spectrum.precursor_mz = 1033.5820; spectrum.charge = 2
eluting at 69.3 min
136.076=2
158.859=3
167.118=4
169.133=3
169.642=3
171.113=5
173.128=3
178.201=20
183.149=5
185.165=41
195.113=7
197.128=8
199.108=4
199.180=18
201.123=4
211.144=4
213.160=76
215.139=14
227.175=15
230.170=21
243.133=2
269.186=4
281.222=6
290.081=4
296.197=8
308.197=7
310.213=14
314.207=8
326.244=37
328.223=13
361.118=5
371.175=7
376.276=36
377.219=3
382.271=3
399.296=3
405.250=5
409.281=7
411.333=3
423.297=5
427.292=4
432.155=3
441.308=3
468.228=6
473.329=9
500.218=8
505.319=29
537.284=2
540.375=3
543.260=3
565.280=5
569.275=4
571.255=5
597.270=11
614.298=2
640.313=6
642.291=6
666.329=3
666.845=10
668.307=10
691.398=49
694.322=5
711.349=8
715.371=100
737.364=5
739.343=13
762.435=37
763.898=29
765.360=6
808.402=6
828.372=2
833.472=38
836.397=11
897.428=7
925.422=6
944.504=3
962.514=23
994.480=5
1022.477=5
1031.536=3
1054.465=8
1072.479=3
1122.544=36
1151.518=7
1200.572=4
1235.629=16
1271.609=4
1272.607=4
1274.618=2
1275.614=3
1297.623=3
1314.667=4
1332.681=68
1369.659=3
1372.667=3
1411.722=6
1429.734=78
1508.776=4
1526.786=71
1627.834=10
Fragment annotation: 376.28 [y1], 505.32 [y2], 691.40 [y3], 762.44 [y4], 833.47 [y5], 962.51 [y6], 1122.54 [y7], 1235.63 [y8], 1332.68 [y9], 666.85 [y9^2], 1429.73 [y10], 715.37 [y10^2], 1526.79 [y11], 763.90 [y11^2], 1627.83 [y12], 213.16 [b2], 326.24 [b3], 540.38 [b5], 944.50 [y6-H2O], 1314.67 [y9-H2O], 1411.72 [y10-H2O], 1508.78 [y11-H2O], 185.17 [a2], 167.12 [int. PP-CO], 171.11 [int. TP-CO], 183.15 [int. PL-CO], 195.11 [int. PP], 197.13 [int. IT-H2O], 199.11 [int. TP], 199.18 [int. IL-CO], 211.14 [int. PL], 215.14 [int. IT], 227.18 [int. IL], 290.08 [int. C(cam)E], 308.20 [int. PPL], 310.21 [int. LIT-H2O], 328.22 [int. LIT], 361.12 [int. C(cam)EA], 371.18 [int. PLC(cam)], 405.25 [int. PPPL], 432.16 [int. C(cam)EAA], 441.31 [int. ILIT], 468.23 [int. PPLC(cam)], 500.22 [int. PLC(cam)E], 565.28 [int. PPPLC(cam)], 571.26 [int. PLC(cam)EA], 597.27 [int. PPLC(cam)E], 642.29 [int. PLC(cam)EAA], 668.31 [int. PPLC(cam)EA], 694.32 [int. PPPLC(cam)E], 230.17 [cleaved tag]
Peptide call: VILITPPPLC(cam)EAAWEK(tmt)
Reliability: almost certain, 99%
Mods: carbamidomethylation on C10 and a TMT 6/10/11-plex tag on K16
Chemical formula: C94[13C]4H157N20[15N]O25S
Calculated mass: 2065.1485 Da
Error: +0.5 ppm
Backbone bonds with an ion: 14 of 15
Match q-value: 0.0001
Order taken from the database: V1-I2

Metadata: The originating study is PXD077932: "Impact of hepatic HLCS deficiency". Sample: Mus musculus. Sample details: run type: fraction series; material: liver; genotype: Hlcs floxed; time: 24 h fasted; tmt mix: eGFP-injected control and iCre-injected Hlcs liver knockout; fraction: 8. Proteolysis: trypsin. The peptide ions were fragmented by HCD; the mass spectrometer was Orbitrap Fusion Lumos.